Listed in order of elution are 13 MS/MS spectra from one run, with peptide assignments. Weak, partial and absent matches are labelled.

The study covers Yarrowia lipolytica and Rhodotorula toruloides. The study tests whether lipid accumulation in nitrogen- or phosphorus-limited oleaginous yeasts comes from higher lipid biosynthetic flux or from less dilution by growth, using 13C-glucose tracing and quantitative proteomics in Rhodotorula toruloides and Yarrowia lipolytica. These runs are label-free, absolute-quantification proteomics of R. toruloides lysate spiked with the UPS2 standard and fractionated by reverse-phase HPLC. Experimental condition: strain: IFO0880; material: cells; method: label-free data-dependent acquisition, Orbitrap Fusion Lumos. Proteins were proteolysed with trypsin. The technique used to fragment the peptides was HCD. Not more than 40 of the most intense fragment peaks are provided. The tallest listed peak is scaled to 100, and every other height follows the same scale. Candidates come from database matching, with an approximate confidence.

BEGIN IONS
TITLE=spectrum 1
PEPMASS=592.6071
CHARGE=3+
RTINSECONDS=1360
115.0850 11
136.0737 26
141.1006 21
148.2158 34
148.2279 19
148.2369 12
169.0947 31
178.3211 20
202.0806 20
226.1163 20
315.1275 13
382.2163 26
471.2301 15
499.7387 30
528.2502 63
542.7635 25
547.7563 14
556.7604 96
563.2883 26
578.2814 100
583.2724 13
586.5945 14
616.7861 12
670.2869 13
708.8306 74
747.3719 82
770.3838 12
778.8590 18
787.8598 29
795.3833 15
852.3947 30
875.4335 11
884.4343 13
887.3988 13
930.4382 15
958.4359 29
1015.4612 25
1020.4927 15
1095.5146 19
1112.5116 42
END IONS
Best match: SNGTPSHGYQPSPQYR
Confidence: highly likely
Chemical formula: C76H110N24O26
Identified fragments: y(6) 747.3719; y(12)^2+ 708.8306; y(14)^2+ 787.8598; y(4) 563.2883; Y immonium 136.0737; b(2) 202.0806; y(9) 1095.5146; y(14)-H2O^2+ 778.8590; precursor-H2O^3+ 586.5945; PSHGYQ internal 670.2869; y(10)^2+ 616.7861; y(7) 875.4335

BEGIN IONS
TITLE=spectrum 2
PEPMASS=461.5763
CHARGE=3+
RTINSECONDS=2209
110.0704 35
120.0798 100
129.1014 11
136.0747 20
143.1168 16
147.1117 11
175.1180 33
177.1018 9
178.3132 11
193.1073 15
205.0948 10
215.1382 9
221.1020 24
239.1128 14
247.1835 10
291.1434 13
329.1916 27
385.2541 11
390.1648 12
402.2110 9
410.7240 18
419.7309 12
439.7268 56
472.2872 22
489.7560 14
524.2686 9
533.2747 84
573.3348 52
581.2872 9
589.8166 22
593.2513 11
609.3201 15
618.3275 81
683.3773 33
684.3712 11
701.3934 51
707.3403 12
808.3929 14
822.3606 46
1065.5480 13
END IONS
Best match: FGISGT(-h2o)HQTSPIR
Confidence: more likely than not
Identified fragments: F immonium 120.0798; y(10)^2+ 533.2747; y(12)^2+ 618.3275; y(5) 573.3348; y(6) 701.3934; H immonium 110.0704; y(1) 175.1180; y(6)-H2O 683.3773; T(-h2o)H internal 221.1020; y(4) 472.2872; y(11)^2+ 589.8166; y(7)-H2O^2+ 410.7240; T(-h2o)H-CO internal 193.1073; y(12)-H2O^2+ 609.3201; y(9)^2+ 489.7560; y(10) 1065.5480; y(7)^2+ 419.7309; y(6)-NH3 684.3712; y(3) 385.2541; b(2) 205.0948; a(2) 177.1018; y(10)-H2O^2+ 524.2686

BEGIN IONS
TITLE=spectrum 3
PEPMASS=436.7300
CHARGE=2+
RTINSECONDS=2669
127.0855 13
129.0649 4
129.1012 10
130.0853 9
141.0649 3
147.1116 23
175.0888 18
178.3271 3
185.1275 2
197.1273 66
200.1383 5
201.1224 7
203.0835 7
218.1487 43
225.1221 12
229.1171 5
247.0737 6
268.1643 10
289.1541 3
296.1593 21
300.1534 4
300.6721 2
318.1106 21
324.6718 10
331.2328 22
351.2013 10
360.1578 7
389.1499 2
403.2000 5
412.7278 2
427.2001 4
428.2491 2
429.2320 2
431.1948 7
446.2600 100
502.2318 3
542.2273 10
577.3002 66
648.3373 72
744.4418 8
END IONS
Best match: (pyro)-ELAMDIAK
Confidence: more likely than not
Identified fragments: y(4) 446.2600; y(6) 648.3373; y(5) 577.3002; a(2) 197.1273; y(2) 218.1487; y(1) 147.1116; y(3) 331.2328; AMD internal 318.1106; b(3) 296.1593; AM-CO internal 175.0888; b(2) 225.1221; b(5) 542.2273; a(3) 268.1643; y(1)-H2O 129.1012; y(6)^2+ 324.6718; y(1)-NH3 130.0853; MDI internal 360.1578; y(2)-NH3 201.1224; LAMD internal 431.1948; AM internal 203.0835; MD internal 247.0737; DI internal 229.1171; y(2)-H2O 200.1383; b(4) 427.2001; DIA internal 300.1534; y(5)^2+ 289.1541; y(4)-NH3 429.2320; y(4)-H2O 428.2491; LA internal 185.1275

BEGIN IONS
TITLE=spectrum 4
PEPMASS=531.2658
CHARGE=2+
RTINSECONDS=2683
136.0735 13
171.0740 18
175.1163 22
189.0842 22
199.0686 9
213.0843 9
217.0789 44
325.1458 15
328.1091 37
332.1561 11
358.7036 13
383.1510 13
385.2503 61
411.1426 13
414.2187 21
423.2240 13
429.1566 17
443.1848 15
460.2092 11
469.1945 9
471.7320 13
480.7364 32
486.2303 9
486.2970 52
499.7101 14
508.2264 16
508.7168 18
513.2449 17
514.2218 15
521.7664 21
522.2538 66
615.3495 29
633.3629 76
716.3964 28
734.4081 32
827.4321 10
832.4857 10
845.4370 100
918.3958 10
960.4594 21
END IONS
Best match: TDE(-h2o)TFTPLR
Confidence: about even
Next best: TDET(-h2o)FTPLR [less likely]
Identified fragments under the best match: y(7) 845.4370; y(5) 633.3629; precursor-H2O^2+ 522.2538; y(3) 385.2503; y(4) 486.2970; b(2) 217.0789; b(3) 328.1091; y(8)^2+ 480.7364; y(6) 734.4081; y(5)-H2O 615.3495; y(6)-H2O 716.3964; a(2) 189.0842; y(1) 175.1163; y(7)-H2O^2+ 414.2187; y(8) 960.4594; b(4) 429.1566; y(7)^2+ 423.2240; b(4)-H2O 411.1426; y(6)-H2O^2+ 358.7036; y(8)-H2O^2+ 471.7320; y(7)-H2O 827.4321; b(2)-H2O 199.0686; E(-h2o)T internal 213.0843

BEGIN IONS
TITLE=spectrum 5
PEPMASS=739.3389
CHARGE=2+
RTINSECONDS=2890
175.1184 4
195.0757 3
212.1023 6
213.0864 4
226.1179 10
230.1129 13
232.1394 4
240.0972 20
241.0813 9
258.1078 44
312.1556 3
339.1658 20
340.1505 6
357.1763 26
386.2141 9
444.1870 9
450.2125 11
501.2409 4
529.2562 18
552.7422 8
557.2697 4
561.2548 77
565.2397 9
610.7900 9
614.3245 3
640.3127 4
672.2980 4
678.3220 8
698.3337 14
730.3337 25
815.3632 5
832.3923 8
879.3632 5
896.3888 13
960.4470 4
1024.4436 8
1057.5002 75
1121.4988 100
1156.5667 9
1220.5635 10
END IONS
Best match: QEVPQW(diox)LDAM(ox)GR
Confidence: highly likely
Chemical formula: C62H96N18O22S
Identified fragments: y(9) 1121.4988; y(9)^2+ 561.2548; y(9)-CH4SO 1057.5002; b(2) 258.1078; b(3) 357.1763; precursor-H2O^2+ 730.3337; b(3)-H2O 339.1658; b(2)-H2O 240.0972; y(9)-CH4SO^2+ 529.2562; a(2) 230.1129; y(7) 896.3888; y(4) 450.2125; y(10) 1220.5635; PQ internal 226.1179; y(5) 565.2397; y(10)-CH4SO 1156.5667; y(4)-CH4SO 386.2141; b(2)-NH3 241.0813; y(10)^2+ 610.7900; PQW(diox) internal 444.1870; y(7)-CH4SO 832.3923; y(6) 678.3220; y(9)-NH3^2+ 552.7422; y(8) 1024.4436; b(3)-NH3 340.1505; y(7)-NH3 879.3632; PQW(diox)LD internal 672.2980; y(8)-CH4SO 960.4470; y(1) 175.1184; y(2) 232.1394; y(5)-CH4SO 501.2409; PQW(diox)L internal 557.2697; y(6)-CH4SO 614.3245

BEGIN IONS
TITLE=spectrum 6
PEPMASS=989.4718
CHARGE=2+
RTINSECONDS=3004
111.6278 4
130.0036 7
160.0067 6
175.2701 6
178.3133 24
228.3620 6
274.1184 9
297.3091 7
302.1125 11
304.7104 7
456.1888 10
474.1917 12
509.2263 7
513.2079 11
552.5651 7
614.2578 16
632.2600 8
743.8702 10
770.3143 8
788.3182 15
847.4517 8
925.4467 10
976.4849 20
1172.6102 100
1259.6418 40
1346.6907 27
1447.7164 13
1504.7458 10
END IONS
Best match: D(-h2o)GFATGTSSPVETDTAAAAVK
Confidence: less likely
Next best: DGFAT(-h2o)GTSSPVETDTAAAAVK [less likely]
Identified fragments under the best match: y(12) 1172.6102; y(13) 1259.6418; y(14) 1346.6907; y(10) 976.4849; b(7)-H2O 614.2578; b(9)-H2O 788.3182; y(15) 1447.7164; b(5) 474.1917; b(6)-H2O 513.2079; b(3) 302.1125; y(16)-H2O^2+ 743.8702; y(16) 1504.7458; b(5)-H2O 456.1888; a(3) 274.1184; b(7) 632.2600; y(9) 847.4517

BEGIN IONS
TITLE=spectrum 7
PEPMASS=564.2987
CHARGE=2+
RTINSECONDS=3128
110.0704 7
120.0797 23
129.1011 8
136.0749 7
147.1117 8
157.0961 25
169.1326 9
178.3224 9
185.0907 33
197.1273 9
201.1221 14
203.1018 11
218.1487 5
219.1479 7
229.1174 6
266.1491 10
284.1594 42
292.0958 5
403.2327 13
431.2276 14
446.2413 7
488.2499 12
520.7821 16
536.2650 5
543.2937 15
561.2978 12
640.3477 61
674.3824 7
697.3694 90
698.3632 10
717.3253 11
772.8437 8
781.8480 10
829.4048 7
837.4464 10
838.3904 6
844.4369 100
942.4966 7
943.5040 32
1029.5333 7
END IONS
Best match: SPVFGPPPMAK
Confidence: almost certain
Chemical formula: C53H82N12O13S
Identified fragments: y(8) 844.4369; y(7) 697.3694; y(6) 640.3477; b(3) 284.1594; b(2) 185.0907; y(9) 943.5040; a(2) 157.0961; F immonium 120.0797; y(10)^2+ 520.7821; y(5) 543.2937; b(4) 431.2276; y(2)-NH3 201.1221; a(4) 403.2327; b(5) 488.2499; b(3)-H2O 266.1491; PV internal 197.1273; PV-CO internal 169.1326; y(1) 147.1117; y(1)-H2O 129.1011; y(4) 446.2413; y(2) 218.1487

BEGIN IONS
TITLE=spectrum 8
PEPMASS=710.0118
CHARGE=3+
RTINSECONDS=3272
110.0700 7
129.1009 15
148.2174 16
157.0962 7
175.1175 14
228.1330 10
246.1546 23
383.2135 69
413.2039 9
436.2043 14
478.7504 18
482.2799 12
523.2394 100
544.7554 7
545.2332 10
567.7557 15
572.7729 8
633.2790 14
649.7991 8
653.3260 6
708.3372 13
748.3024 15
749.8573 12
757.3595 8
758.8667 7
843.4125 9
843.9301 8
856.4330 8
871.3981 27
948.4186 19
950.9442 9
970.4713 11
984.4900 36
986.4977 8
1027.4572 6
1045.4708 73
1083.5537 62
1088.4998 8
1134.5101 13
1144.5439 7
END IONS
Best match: INSQGAHYIVPSLDC(triox)VHAR
Confidence: highly likely
Chemical formula: C90H142N28O30S
Identified fragments: y(9)^2+ 523.2394; y(9) 1045.4708; y(3) 383.2135; b(10) 1083.5537; b(9) 984.4900; b(8) 871.3981; y(2) 246.1546; y(8) 948.4186; y(6) 748.3024; y(5) 633.2790; y(1) 175.1175; b(8)^2+ 436.2043; b(7) 708.3372; y(4) 482.2799; b(2) 228.1330; y(17)^2+ 950.9442; y(15)^2+ 843.4125; PSLD internal 413.2039; y(10)^2+ 572.7729; y(10) 1144.5439; H immonium 110.0700; y(9)-H2O 1027.4572

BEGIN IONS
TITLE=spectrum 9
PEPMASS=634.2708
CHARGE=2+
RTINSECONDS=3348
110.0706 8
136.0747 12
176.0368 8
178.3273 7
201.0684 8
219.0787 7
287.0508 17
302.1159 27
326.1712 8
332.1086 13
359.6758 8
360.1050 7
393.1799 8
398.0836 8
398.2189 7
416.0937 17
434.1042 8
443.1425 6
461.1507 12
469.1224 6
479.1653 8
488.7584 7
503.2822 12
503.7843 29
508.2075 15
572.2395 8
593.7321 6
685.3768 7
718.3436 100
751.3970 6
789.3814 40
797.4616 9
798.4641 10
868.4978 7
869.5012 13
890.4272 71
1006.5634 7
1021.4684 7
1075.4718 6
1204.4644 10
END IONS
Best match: C(nem)M(ox)TAPIDMDK picked at isotope +2
Confidence: highly likely
Chemical formula: C51H84N12O19S3
Identified fragments: y(6) 718.3436; y(8) 890.4272; y(7) 789.3814; y(4) 508.2075; PID internal 326.1712; y(6)^2+ 359.6758; y(3) 393.1799; a(1) 201.0684; PIDMD internal 572.2395

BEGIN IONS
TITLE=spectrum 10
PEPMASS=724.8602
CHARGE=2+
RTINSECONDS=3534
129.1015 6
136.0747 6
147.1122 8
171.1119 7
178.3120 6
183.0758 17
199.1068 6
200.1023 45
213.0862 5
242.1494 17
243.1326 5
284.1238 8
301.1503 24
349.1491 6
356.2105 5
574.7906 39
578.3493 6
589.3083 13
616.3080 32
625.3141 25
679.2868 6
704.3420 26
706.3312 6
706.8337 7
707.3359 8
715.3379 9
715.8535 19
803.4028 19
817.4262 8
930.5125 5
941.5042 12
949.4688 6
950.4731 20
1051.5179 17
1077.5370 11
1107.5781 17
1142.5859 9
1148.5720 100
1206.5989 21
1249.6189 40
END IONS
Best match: AQTPTFVDWNAAK
Confidence: almost certain
Chemical formula: C66H97N17O20
Identified fragments: y(10) 1148.5720; b(2) 200.1023; y(11) 1249.6189; y(10)^2+ 574.7906; y(11)-H2O^2+ 616.3080; y(6) 704.3420; y(11)^2+ 625.3141; b(3) 301.1503; y(8) 950.4731; precursor-H2O^2+ 715.8535; y(7) 803.4028; y(9) 1051.5179; b(2)-NH3 183.0758; y(5) 589.3083; b(3)-NH3 284.1238; y(1) 147.1122; TP-CO internal 171.1119; TP internal 199.1068; y(1)-H2O 129.1015

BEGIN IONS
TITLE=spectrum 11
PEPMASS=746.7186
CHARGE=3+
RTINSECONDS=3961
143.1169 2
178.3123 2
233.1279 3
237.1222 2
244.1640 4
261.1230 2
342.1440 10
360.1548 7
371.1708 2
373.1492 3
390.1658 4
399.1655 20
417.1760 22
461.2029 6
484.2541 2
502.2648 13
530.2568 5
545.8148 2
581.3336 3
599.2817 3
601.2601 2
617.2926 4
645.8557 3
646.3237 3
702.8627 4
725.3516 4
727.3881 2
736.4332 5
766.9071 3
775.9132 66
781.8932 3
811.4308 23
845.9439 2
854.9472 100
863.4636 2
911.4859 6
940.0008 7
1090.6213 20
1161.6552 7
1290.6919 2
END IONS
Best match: (pyro)-EFTGISAPYEAPEKPELHIK
Confidence: more likely than not
Identified fragments: y(15)^2+ 854.9472; y(13)^2+ 775.9132; y(14)^2+ 811.4308; b(4) 417.1760; b(4)-H2O 399.1655; y(9) 1090.6213; a(5) 502.2648; b(3)-H2O 342.1440; y(17)^2+ 940.0008; b(3) 360.1548; y(10) 1161.6552; APYE internal 461.2029; y(16)^2+ 911.4859; y(6) 736.4332; b(5) 530.2568; PYE internal 390.1658; b(6) 617.2926; b(6)-H2O 599.2817; y(10)^2+ 581.3336; y(13)-H2O^2+ 766.9071; y(11)^2+ 645.8557; PY-CO internal 233.1279; PY internal 261.1230; y(15)-H2O^2+ 845.9439; y(11) 1290.6919; y(12)^2+ 727.3881; y(9)^2+ 545.8148

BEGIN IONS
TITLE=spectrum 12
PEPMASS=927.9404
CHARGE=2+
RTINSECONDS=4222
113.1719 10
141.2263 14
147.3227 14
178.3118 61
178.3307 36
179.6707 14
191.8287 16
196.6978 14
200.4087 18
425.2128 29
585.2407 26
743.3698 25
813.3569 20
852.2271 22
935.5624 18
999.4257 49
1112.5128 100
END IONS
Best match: NADHFVEWIPNNVQTA
Confidence: highly likely
Chemical formula: C83H119N23O26
Identified fragments: b(9) 1112.5128; b(8) 999.4257; PNNV internal 425.2128; b(5) 585.2407; y(7) 743.3698; b(7) 813.3569

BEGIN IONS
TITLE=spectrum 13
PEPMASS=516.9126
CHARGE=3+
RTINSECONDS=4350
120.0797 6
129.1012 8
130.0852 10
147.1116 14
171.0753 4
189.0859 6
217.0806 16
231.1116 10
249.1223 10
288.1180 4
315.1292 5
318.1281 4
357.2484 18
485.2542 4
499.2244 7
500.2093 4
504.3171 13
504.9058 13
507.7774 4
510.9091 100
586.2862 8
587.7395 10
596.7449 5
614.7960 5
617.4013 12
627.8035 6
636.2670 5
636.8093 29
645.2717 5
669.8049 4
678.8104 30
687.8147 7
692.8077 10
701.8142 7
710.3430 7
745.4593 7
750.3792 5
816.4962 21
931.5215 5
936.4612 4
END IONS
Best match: EFTTTDAQLFPIK and a calcium ion in place of two protons (+37.947 Da), position not fixed by the fragments
Confidence: highly likely
Identified fragments: precursor-H2O^3+ 510.9091; y(11)^2+ 636.8093; y(7) 816.4962; y(3) 357.2484; y(1) 147.1116; y(4) 504.3171; y(5) 617.4013; y(1)-NH3 130.0852; a(2) 249.1223; y(1)-H2O 129.1012; y(10)^2+ 586.2862; y(6) 745.4593; y(12)^2+ 710.3430; y(11)-H2O^2+ 627.8035; F immonium 120.0797